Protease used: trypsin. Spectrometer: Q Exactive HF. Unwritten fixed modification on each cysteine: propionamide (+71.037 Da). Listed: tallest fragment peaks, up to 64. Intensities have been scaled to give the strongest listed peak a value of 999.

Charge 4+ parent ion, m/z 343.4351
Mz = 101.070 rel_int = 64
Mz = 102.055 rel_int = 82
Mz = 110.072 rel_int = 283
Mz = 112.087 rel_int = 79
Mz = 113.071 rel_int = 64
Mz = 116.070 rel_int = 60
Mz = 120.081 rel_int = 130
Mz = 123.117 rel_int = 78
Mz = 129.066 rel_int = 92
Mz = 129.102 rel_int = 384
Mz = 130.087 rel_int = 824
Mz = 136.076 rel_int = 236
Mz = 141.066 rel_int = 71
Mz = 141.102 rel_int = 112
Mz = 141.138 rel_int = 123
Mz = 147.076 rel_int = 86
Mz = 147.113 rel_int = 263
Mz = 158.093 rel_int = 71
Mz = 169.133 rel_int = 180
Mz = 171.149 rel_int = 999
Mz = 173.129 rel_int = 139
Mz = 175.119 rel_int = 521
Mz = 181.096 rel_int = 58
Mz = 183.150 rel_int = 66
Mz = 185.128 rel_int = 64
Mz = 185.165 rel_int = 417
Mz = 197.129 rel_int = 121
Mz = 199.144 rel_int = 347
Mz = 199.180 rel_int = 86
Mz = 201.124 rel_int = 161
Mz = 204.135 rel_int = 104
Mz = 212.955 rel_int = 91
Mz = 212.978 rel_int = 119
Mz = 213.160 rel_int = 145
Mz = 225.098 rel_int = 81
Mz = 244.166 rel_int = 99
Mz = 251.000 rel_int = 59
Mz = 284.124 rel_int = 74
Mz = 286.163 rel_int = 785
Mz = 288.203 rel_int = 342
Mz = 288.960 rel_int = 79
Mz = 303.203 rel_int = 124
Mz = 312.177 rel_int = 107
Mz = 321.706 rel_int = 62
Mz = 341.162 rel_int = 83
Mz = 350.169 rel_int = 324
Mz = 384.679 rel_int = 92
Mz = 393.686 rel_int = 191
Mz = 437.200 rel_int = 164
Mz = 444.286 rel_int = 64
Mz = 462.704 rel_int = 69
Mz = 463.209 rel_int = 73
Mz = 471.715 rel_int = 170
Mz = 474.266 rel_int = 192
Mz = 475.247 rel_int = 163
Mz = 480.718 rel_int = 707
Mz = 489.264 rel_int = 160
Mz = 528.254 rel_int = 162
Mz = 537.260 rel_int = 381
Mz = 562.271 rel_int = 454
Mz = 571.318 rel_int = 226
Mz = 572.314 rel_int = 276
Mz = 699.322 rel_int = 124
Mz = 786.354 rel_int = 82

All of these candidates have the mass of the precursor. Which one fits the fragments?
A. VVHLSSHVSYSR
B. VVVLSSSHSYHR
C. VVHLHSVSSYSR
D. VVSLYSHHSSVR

Option B, VVVLSSSHSYHR.

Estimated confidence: 99%
Assigned peaks: [(110.072, "H immonium"), (112.087, "R-NH3 immonium"), (136.076, "Y immonium"), (158.093, "y1-NH3"), (171.149, "a2"), (173.129, "internal LS-CO"), (175.119, "y1"), (185.165, "internal VL-CO"), (199.144, "b2"), (201.124, "internal LS"), (213.160, "internal VL"), (225.098, "internal SH"), (312.177, "y2"), (341.162, "y5-H2O^2+"), (350.169, "y5^2+"), (384.679, "y6-H2O^2+"), (393.686, "y6^2+"), (437.200, "y7^2+"), (471.715, "y8-H2O^2+"), (475.247, "y3"), (480.718, "y8^2+"), (528.254, "y9-H2O^2+"), (537.260, "y9^2+"), (562.271, "y4"), (699.322, "y5"), (786.354, "y6")]